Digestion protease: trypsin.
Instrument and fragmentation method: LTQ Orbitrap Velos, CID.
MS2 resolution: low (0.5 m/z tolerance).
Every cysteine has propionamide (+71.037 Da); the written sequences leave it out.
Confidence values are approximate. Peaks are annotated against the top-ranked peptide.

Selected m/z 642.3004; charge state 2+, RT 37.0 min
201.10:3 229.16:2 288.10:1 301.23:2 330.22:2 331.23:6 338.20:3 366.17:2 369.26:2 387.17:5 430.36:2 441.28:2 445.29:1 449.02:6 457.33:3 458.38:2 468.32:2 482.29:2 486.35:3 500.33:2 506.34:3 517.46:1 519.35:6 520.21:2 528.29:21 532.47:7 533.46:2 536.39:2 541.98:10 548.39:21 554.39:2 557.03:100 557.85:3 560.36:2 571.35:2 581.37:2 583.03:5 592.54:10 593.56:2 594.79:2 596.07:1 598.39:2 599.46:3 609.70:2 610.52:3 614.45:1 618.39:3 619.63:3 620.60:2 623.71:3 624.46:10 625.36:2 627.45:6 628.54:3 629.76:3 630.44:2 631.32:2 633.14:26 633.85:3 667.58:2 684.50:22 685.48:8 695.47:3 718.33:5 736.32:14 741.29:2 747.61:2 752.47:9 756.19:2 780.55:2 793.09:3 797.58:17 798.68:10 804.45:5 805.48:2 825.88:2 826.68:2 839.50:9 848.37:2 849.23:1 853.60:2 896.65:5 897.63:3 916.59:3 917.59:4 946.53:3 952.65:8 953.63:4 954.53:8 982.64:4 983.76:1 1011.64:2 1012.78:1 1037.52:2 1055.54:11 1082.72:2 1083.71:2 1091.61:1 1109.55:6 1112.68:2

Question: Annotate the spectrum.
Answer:
| m/z | ion |
|---|---|
| 338.20 | y2 |
| 548.39 | y4 |
| 695.47 | y5 |
| 752.47 | y6 |
| 839.50 | y7 |
| 954.53 | y8 |
| 1055.54 | y9 |
| 528.29 | y9 2+ |
| 736.32 | b7 |
| 946.53 | b9 |
| 1109.55 | b10 |
| 718.33 | b7-H2O |
| 201.10 | a2 |
| 633.14 | prec-H2O 2+ |

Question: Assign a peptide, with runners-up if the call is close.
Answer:
1) DITDSGM[+15.9949]PLYR	very strong

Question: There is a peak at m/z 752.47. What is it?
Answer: The peak at m/z 752.47 is y6: the last 6 residues (GMPLYR), charge 1+.

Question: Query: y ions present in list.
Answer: y2, y4, y5, y6, y7, y8 and y9.

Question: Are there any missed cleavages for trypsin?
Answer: No missed sites.